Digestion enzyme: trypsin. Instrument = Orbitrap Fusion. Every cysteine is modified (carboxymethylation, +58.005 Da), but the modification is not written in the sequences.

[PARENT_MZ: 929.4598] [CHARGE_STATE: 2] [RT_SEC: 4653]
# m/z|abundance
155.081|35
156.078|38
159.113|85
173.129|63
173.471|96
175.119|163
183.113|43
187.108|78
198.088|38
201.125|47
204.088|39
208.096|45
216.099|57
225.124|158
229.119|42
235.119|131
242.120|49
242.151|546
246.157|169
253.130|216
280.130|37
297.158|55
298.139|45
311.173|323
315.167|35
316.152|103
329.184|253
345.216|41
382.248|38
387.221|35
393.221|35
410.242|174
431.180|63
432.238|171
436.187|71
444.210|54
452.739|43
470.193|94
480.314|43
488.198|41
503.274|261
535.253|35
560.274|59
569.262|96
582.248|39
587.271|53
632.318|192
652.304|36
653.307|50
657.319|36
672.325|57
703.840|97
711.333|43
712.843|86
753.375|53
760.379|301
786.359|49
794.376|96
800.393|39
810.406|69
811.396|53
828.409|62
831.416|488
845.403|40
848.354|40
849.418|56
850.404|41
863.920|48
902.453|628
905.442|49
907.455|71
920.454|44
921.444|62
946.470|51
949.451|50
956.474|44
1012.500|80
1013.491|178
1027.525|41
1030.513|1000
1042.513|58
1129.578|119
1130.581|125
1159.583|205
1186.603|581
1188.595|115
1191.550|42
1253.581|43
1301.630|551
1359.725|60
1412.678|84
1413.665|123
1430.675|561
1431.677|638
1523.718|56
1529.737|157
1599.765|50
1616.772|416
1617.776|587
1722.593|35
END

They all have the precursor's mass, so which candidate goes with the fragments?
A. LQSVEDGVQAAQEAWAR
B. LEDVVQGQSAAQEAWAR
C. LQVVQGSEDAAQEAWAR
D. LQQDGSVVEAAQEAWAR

Candidate A: LQSVEDGVQAAQEAWAR. The number of matched b and y ions is 20 for A, 10 for B, 12 for C and 13 for D.

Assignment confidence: 99%
Peak identities:
- 159.113: internal SV-CO
- 175.119: y(1)
- 187.108: internal SV
- 198.088: internal QS-H2O
- 201.125: internal VE-CO
- 216.099: internal QS
- 225.124: b(2)-NH3
- 229.119: internal VE
- 242.151: b(2)
- 246.157: y(2)
- 297.158: internal QSV-H2O
- 298.139: internal SVE-H2O
- 311.173: b(3)-H2O
- 315.167: internal QSV
- 316.152: internal SVE
- 329.184: b(3)
- 410.242: b(4)-H2O
- 431.180: internal SVED
- 432.238: y(3)
- 444.210: internal QSVE
- 503.274: y(4)
- 632.318: y(5)
- 672.325: b(6)
- 711.333: b(7)-H2O
- 760.379: y(6)
- 810.406: b(8)-H2O
- 811.396: b(8)-NH3
- 828.409: b(8)
- 831.416: y(7)
- 863.920: y(16)-H2O++
- 902.453: y(8)
- 920.454: precursor-H2O++
- 956.474: b(9)
- 1012.500: y(9)-H2O
- 1013.491: y(9)-NH3
- 1030.513: y(9)
- 1129.578: y(10)
- 1130.581: y(10) isotope
- 1186.603: y(11)
- 1301.630: y(12)
- 1430.675: y(13)
- 1431.677: y(13) isotope
- 1529.737: y(14)
- 1616.772: y(15)
- 1617.776: y(15) isotope